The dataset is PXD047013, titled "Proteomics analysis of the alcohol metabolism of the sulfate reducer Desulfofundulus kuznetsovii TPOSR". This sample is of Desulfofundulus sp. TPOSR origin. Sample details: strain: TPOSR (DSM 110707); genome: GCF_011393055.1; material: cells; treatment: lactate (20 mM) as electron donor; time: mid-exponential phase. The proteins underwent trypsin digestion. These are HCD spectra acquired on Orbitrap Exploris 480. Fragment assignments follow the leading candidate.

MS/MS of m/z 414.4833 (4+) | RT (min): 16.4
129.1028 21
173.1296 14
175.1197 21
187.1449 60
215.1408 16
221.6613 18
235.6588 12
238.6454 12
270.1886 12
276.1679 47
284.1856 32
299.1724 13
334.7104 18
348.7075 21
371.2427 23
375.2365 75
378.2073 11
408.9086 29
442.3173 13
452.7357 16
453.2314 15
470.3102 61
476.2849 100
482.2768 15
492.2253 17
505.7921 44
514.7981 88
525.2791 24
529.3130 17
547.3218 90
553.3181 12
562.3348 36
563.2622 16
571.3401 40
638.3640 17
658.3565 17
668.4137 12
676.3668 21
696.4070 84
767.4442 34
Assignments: 452.7357 is y(8)++ | 525.2791 is b(5) | 638.3640 is b(6) +L | 476.2849 is b(9)++ +IIS | 129.1028 is y(1)-H2O
Peptide call: GRPVDLIISHHPEGK
Assignment confidence: probable, 90%
Share of listed intensity explained: 14% | Bonds covered: 4 of 14 | Measured neutral mass: 1653.904 Da | Order taken from the database: G1-D5, I8-S9, H10-K15
Looks chimeric with: TLRVPEATVTR/3 at m/z 414.91, with 175.1197 is y(1) | 215.1408 is b(2) | 276.1679 is y(2) | 371.2427 is b(3) | 375.2365 is y(3) | 470.3102 is b(4) | 547.3218 is y(5) | 676.3668 is y(6) | 696.4070 is b(6) | 767.4442 is b(7)